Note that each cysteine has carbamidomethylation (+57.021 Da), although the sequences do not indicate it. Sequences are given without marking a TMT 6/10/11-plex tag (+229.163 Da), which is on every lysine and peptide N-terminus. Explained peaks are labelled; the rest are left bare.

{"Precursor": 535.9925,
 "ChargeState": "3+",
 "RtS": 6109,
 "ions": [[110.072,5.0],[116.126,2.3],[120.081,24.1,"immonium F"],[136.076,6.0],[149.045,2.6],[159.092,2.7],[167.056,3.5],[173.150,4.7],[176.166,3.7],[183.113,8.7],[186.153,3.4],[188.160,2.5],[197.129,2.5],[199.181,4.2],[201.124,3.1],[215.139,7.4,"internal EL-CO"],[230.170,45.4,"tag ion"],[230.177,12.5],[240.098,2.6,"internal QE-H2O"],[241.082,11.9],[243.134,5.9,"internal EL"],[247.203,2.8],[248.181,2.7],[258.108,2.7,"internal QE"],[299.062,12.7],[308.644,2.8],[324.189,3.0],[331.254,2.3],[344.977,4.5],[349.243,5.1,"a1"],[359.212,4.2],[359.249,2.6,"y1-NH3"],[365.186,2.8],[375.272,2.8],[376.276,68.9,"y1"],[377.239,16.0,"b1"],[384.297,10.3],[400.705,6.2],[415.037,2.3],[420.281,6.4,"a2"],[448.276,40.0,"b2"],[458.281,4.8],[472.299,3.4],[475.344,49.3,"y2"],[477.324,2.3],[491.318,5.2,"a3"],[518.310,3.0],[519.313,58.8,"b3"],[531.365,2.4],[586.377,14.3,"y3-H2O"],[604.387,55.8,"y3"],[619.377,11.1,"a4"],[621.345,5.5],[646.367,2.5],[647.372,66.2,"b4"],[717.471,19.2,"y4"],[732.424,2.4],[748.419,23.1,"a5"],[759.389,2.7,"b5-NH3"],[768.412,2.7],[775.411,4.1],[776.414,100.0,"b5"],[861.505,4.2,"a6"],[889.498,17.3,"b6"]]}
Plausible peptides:
1. FAAQELIEVK - 0.99
PTMs: only the fixed ones
Molecular formula: C69[13C]8H126N14[15N]2O20
Mass error: +0.8 ppm
Share of listed intensity explained: 79%
Taxon: Homo sapiens
Precursor neutral mass: 1604.956 Da
Residues the ladder does not order: none

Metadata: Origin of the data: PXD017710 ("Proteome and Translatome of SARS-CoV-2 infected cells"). The sample originates from Homo sapiens. Sample conditions: run type: fraction series; material: cells; fraction: 5. The proteins were cleaved with trypsin. Setup: Q Exactive HF, HCD.